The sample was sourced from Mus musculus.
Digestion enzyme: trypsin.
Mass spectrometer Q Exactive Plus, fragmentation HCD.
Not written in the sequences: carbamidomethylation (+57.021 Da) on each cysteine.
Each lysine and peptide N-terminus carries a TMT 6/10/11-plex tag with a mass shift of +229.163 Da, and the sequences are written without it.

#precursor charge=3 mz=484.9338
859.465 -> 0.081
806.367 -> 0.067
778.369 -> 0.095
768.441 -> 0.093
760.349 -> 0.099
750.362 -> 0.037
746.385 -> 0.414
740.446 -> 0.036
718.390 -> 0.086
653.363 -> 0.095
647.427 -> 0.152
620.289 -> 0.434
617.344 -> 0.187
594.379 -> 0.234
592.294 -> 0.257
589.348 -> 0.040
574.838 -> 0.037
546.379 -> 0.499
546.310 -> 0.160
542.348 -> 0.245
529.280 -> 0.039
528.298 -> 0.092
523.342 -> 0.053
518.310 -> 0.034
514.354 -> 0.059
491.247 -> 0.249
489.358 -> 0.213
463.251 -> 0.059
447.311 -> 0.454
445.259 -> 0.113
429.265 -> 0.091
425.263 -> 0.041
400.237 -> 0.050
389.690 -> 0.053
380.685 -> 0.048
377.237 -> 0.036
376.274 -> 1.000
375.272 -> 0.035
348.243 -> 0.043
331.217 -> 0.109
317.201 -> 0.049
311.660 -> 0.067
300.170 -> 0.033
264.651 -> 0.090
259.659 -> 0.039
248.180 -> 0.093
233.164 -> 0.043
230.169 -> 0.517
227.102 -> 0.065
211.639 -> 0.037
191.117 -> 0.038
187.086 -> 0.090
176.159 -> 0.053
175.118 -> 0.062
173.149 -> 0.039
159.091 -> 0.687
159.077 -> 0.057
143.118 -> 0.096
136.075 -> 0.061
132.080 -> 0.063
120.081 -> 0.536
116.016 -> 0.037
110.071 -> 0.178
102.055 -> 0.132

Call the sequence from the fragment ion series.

The precursor at m/z 484.9338 with charge 3+ has a neutral mass of 1451.780 Da.

y series, C-terminal residue first, counted from water plus a proton (19.018):
y1 376.274: +357.256 = K(+229.16)
y2 489.358: +113.084 = L/I
y3 546.379: +57.021 = G
y4 647.427: +101.048 = T
Subtracting the last y ion from MH+: 805.36 = a gap of unknown composition

b series read N-terminus first; origin at a proton (1.007):
b1 331.217: +330.210 = T with the terminal +229.16
b2 491.247: +160.030 = C(+57.02)
b3 620.289: +129.042 = E
b4 806.367: +186.078 = W

With a calculated mass of 1451.785 Da, TCEWTGLK is the matched peptide. The steps do not tell L from I, so the letters chosen there are not shown by the ladders.

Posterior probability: 99%
Annotation: 102.055 -> immonium E | 159.091 -> immonium W | 230.169 -> whole tag | 331.217 -> b1 | 376.274 -> y1 | 463.251 -> a2 | 489.358 -> y2 | 491.247 -> b2 | 546.379 -> y3 | 592.294 -> a3 | 620.289 -> b3 | 647.427 -> y4 | 778.369 -> a4 | 806.367 -> b4